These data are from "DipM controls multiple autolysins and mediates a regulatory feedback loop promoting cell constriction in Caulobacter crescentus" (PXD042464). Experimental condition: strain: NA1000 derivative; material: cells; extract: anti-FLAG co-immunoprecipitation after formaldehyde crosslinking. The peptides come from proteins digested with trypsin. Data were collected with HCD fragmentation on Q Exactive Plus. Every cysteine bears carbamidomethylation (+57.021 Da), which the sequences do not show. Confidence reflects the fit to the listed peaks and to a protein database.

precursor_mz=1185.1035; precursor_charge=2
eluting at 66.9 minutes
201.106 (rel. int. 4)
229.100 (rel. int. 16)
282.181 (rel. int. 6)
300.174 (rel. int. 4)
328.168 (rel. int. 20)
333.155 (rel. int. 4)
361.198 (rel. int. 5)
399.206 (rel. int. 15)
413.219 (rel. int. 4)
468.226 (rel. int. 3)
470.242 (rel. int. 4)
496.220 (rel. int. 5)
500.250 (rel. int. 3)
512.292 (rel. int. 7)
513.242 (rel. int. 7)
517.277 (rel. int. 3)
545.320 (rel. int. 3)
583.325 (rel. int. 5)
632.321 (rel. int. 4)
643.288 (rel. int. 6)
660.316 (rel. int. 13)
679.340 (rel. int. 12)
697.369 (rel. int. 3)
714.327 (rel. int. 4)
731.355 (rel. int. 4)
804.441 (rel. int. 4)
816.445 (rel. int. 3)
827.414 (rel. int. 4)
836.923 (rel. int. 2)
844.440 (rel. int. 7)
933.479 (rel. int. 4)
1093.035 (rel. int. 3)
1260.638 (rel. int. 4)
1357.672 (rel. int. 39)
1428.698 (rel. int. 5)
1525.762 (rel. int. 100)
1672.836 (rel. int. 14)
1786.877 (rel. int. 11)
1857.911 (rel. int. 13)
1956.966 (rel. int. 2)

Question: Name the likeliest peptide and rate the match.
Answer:
1. ALPMVANFPAPPTEEASTAIWR | 99%

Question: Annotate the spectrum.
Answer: int(PM-CO) = 201.106, int(PM) = 229.100, b3 = 282.181, int(PMV) = 328.168, int(ANF) = 333.155, y2 = 361.198, int(PMVA) = 399.206, b4 = 413.219, b5 = 512.292, y4 = 545.320, b6 = 583.325, int(PMVANF) = 660.316, y12²⁺ = 679.340, b7 = 697.369, y7 = 804.441, a8 = 816.445, b8-NH3 = 827.414, y15²⁺ = 836.923, b8 = 844.440, y8 = 933.479, y20²⁺ = 1093.035, y12 = 1357.672, y13 = 1428.698, y14 = 1525.762, y15 = 1672.836, y16 = 1786.877, y17 = 1857.911, y18 = 1956.966